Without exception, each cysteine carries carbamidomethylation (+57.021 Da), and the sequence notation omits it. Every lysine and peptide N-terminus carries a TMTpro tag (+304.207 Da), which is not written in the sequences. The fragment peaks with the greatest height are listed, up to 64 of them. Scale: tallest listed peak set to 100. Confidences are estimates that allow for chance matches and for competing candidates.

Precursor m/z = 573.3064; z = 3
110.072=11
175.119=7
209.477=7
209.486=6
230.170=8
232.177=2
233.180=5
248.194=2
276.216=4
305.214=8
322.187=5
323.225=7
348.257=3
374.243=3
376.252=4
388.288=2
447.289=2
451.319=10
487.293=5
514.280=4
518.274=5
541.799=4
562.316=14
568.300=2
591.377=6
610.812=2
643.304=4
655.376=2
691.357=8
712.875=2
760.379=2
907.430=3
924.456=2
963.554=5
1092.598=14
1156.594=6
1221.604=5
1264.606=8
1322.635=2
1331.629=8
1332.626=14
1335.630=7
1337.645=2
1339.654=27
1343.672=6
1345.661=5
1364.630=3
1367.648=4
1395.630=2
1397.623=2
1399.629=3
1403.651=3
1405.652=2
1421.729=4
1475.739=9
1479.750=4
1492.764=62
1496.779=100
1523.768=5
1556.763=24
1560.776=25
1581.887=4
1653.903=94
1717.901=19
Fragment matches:
ion	m/z
y1 +K	451.319
y3 +GM[Oxidation]	655.376
y6 2+ +SER	514.280
y7 +E	1156.594
b1 +A	376.252
b2 +A	447.289
b3 +D	562.316
b4 +E	691.357
b6 +SE	907.430
y3-CH4SO	591.377
y6-CH4SO	963.554
y7-CH4SO	1092.598
b5-H2O	760.379
a1	348.257
parent	1717.901
cleaved tag	305.214
Peptide matches:
* AADESERGM[Oxidation]K (90%)
Modifications: oxidation on M9
Molecular formula: C58[13C]14H122N16[15N]4O25S
Mass error: +0.7 ppm
Share of listed intensity explained: 17%
Cleavages seen: 7 of 9
Measured neutral mass: 1716.897 Da

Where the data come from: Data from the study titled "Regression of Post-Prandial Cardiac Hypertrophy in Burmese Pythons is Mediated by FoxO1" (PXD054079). The sample comes from Python bivittatus. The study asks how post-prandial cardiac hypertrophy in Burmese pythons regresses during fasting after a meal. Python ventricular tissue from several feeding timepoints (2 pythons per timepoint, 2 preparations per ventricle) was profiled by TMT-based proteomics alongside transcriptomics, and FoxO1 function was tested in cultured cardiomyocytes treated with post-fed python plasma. Recorded for this sample: material: heart ventricle tissue; mixed: pooled feeding timepoints (TMT multiplex). Digested with trypsin. Measured on Q Exactive HF-X. These are deconvoluted peaks, so an ion of higher charge, the precursor included, can appear at its 1+ m/z.